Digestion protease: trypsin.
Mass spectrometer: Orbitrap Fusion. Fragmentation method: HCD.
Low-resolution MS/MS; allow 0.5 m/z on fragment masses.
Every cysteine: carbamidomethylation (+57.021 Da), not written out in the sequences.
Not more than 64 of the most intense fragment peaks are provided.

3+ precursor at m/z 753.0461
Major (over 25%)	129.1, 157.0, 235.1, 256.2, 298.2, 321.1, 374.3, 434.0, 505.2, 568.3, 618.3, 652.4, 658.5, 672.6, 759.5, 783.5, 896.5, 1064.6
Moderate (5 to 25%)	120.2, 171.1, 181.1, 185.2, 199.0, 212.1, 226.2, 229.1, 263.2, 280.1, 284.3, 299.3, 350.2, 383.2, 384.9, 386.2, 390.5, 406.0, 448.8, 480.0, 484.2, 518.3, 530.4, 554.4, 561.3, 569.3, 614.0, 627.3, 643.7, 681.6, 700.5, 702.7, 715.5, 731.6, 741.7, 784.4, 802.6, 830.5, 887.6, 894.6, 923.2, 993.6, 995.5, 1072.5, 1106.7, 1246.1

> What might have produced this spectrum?
DFSFPKGDVAPTVLMFTQEK [very high, 99%]

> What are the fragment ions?
| m/z | ion |
|---|---|
| 120.2 | immonium F |
| 129.1 | y(1)-H2O |
| 235.1 | a(2) |
| 263.2 | b(2) |
| 350.2 | b(3) |
| 386.2 | y(3)-H2O |
| 390.5 | b(7) 2+ |
| 448.8 | y(7) 2+ |
| 505.2 | y(4) |
| 652.4 | y(5) |
| 672.6 | b(13)-H2O 2+ |
| 681.6 | b(13) 2+ |
| 783.5 | y(6) |
| 784.4 | y(6) isotope |
| 894.6 | b(8) |
| 896.5 | y(7) |
| 993.6 | b(9) |
| 995.5 | y(8) |
| 1064.6 | b(10) |